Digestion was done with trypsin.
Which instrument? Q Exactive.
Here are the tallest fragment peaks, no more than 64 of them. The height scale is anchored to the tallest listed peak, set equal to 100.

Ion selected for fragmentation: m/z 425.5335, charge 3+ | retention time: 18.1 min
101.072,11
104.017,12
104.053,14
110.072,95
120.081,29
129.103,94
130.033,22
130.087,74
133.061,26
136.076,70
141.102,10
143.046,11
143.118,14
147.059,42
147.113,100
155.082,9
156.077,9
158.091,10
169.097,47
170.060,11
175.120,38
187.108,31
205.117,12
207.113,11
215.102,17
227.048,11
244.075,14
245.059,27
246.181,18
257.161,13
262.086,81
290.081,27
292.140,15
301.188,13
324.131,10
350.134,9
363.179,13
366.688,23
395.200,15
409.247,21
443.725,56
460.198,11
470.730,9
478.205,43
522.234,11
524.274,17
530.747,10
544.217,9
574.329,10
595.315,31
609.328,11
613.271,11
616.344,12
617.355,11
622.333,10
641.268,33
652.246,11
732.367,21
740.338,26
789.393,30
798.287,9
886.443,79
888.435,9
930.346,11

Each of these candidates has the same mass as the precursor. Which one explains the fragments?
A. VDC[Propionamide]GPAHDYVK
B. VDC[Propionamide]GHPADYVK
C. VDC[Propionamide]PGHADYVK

C, peptide VDC[Propionamide]PGHADYVK.

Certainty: secure, 99%
Marked peaks: imm H at 110.072, y1-H2O at 129.103, y1-NH3 at 130.087, imm Y at 136.076, y1 at 147.113, PG internal at 155.082, a2 at 187.108, b2 at 215.102, y2 at 246.181, DC[Propionamide]-CO internal at 262.086, DC[Propionamide] internal at 290.081, PGH internal at 292.140, HAD internal at 324.131, ADY internal at 350.134, PGHA internal at 363.179, y6++ at 366.688, y7++ at 395.200, y3 at 409.247, y8++ at 443.725, PGHAD internal at 478.205, y9-NH3++ at 522.234, y4 at 524.274, y9++ at 530.747, y5 at 595.315, PGHADY internal at 641.268, y6 at 732.367, y7 at 789.393, y8 at 886.443